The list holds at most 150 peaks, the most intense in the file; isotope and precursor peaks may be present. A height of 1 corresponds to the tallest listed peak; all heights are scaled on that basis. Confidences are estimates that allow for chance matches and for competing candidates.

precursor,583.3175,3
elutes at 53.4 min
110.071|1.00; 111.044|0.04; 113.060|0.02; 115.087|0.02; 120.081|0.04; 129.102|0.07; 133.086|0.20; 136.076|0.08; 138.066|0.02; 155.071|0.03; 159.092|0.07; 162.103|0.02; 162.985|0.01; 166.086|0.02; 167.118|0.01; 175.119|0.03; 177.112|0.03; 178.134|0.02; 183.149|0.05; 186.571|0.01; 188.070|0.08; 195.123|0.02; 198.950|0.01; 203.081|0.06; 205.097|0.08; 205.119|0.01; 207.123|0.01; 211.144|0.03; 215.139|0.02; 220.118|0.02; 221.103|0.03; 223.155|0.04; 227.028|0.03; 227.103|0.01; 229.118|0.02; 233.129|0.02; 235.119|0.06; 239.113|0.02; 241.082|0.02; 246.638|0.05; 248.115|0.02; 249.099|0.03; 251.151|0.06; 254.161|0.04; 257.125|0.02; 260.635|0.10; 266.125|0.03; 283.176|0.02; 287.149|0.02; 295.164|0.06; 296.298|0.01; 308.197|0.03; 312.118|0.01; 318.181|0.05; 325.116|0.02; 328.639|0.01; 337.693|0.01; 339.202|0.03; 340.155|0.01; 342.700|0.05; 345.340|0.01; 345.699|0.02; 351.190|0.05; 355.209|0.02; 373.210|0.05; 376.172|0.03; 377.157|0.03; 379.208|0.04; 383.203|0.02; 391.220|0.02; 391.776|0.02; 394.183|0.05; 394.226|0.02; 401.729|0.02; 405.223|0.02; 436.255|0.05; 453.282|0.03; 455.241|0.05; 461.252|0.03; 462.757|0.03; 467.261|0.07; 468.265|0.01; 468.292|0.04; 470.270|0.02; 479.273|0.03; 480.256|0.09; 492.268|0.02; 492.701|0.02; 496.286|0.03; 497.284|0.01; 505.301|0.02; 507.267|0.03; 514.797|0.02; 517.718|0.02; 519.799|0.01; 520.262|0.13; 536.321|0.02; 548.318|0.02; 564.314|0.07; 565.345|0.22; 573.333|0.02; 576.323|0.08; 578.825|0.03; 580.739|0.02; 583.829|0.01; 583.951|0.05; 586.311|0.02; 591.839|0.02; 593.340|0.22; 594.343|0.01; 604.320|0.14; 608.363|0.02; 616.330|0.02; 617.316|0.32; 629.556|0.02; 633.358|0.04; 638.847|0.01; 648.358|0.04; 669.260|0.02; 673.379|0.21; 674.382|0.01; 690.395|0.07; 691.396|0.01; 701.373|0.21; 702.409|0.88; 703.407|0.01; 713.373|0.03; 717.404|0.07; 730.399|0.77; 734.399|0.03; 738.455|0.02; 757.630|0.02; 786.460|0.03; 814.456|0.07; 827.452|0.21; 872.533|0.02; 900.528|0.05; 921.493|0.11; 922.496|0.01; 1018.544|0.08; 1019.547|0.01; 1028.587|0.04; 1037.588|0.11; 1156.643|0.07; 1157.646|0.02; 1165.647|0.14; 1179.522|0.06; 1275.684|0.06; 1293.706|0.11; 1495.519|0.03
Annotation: 205.097 -> y1; 318.181 -> y2; 455.241 -> y3; 921.493 -> y7; 461.252 -> y7++; 1018.544 -> y8; 235.119 -> b2; 391.220 -> b3; 520.262 -> b4; 260.635 -> b4++; 617.316 -> b5; 730.399 -> b6; 827.452 -> b7; 462.757 -> b8++; 1037.588 -> b9; 1165.647 -> b10; 1293.706 -> b11; 373.210 -> b3-H2O; 713.373 -> b6-NH3; 405.223 -> b7-H2O++; 1275.684 -> b11-H2O; 638.847 -> b11-NH3++; 207.123 -> a2; 492.268 -> a4; 702.409 -> a6; 183.149 -> internal PL-CO; 211.144 -> internal PL; 223.155 -> internal HI-CO; 227.103 -> internal EP; 251.151 -> internal HI; 254.161 -> internal PR; 257.125 -> internal QQ; 266.125 -> internal QH; 308.197 -> internal PLP; 339.202 -> internal PIQ; 379.208 -> internal QHI; 383.203 -> internal PRE; 394.183 -> internal QQH; 436.255 -> internal PPIQ; 467.261 -> internal PIQQ; 480.256 -> internal PREP; 496.286 -> internal REPL; 507.267 -> internal IQQH; 564.314 -> internal PPIQQ; 593.340 -> internal PREPL; 604.320 -> internal PIQQH; 690.395 -> internal PREPLP; 701.373 -> internal PPIQQH; 717.404 -> internal PIQQHI; 110.071 -> imm(H); 159.092 -> imm(W); 468.265 -> internal PIQQ 13C; 594.343 -> internal PREPL 13C; 691.396 -> internal PREPLP 13C; 703.407 -> a6 13C; 922.496 -> y7 13C; 1019.547 -> y8 13C
Top hit: HPREPLPPIQQHIW
Reliability: 99%
Mods: none
Calculated mass: 1746.9318 Da
Mass error: -0.6 ppm
Matched intensity: 66%
Source protein: X-ray repair cross-complementing protein 5 (XRCC5, P13010)
Order not fixed by the main ion series: H1-P2

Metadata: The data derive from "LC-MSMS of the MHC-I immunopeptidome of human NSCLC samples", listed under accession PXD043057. Sample organism: Homo sapiens. The sample: material: lung tumor tissue; clinical group: non-small cell lung carcinoma; extract: MHC class I immunoprecipitation (W6/32), eluted peptides. Data were acquired on peptides that had not been treated with a protease. The peptides were measured on orbitrap.